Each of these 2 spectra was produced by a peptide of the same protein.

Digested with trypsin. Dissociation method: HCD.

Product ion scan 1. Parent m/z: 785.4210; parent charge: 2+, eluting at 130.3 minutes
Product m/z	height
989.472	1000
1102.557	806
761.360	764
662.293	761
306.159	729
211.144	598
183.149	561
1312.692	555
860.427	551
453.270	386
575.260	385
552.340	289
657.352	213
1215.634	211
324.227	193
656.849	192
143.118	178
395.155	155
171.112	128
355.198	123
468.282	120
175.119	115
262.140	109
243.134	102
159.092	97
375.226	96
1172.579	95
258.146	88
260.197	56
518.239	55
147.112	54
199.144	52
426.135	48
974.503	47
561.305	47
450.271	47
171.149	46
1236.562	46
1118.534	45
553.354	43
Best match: SGIPLLEVVSGPDMR (confident, 99%)
Marked peaks: 175.12 = y1+, 306.16 = y2+, 518.24 = y4+, 575.26 = y5+, 662.29 = y6+, 761.36 = y7+, 860.43 = y8+, 989.47 = y9+, 1102.56 = y10+, 1215.63 = y11+, 1312.69 = y12+, 656.85 = y12++, 258.15 = b3+, 355.20 = b4+, 468.28 = b5+, 450.27 = b5-H2O+, 143.12 = int(GI-CO), 171.11 = int(GI), 171.15 = int(VV-CO), 183.15 = int(IP-CO), 199.14 = int(VV), 211.14 = int(IP), 243.13 = int(LE), 324.23 = int(IPL), 453.27 = int(PLLE), 552.34 = int(PLLEV), 657.35 = y12++ iso1

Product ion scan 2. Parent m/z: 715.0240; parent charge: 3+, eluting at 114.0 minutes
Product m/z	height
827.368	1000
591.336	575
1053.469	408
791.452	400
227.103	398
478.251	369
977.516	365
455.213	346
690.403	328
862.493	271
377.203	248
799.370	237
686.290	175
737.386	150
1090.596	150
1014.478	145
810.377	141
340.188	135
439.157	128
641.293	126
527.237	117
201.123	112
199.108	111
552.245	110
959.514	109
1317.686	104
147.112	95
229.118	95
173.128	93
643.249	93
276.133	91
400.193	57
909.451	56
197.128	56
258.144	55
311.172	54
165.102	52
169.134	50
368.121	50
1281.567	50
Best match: FQDDHALPELDATVLTTEK (confident, 99%)
Marked peaks: 147.11 = y1+, 377.20 = y3+, 478.25 = y4+, 591.34 = y5+, 690.40 = y6+, 791.45 = y7+, 862.49 = y8+, 977.52 = y9+, 1090.60 = y10+, 276.13 = b2+, 643.25 = b5+, 827.37 = b7+, 1053.47 = b9+, 527.24 = b9++, 1281.57 = b11+, 641.29 = b11++, 258.14 = y2-H2O+, 959.51 = y9-H2O+, 799.37 = a7+, 173.13 = int(TV-CO), 199.11 = int(PE-CO), 201.12 = int(TV), 227.10 = int(PE), 229.12 = int(LD), 340.19 = int(LPE), 368.12 = int(DDH), 439.16 = int(DDHA), 455.21 = int(PELD)

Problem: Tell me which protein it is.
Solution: Aspartyl/glutamyl-tRNA(Asn/Gln) amidotransferase subunit B (gatB, P61341, Bdellovibrio bacteriovorus).

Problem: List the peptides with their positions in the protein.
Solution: SGIPLLEVVSGPDMR (147-161), FQDDHALPELDATVLTTEK (306-324).

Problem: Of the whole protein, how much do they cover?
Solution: The sequence coverage is 34 of 477 residues, equal to 7%.